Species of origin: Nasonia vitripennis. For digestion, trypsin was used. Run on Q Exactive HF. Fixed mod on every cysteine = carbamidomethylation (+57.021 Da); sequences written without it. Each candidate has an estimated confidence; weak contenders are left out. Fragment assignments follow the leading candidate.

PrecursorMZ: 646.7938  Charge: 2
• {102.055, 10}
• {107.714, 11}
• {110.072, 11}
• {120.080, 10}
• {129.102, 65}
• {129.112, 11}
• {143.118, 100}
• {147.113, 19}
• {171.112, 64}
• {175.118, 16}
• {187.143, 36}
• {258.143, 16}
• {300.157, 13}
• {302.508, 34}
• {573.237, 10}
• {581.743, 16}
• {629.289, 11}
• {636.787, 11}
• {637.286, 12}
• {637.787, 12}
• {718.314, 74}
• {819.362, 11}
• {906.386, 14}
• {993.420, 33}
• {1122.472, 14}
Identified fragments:
* 147.113 = y1
* 718.314 = y6
* 819.362 = y7
* 906.386 = y8
* 993.420 = y9
* 1122.472 = y10
* 171.112 = b2
* 300.157 = b3
* 129.102 = y1-H2O
* 143.118 = a2
* 637.787 = precursor-H2O^2+
* 102.055 = imm E
Potential peptides:
- AVESSTPDNMNK | 0.99
Elemental formula: C51H85N15O22S
Calculated monoisotopic mass: 1291.5714 Da
Mass error: +1.2 ppm
Share of listed intensity explained: 68%
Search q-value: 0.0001
Order not shown by the fragments: A1-V2, P7-N11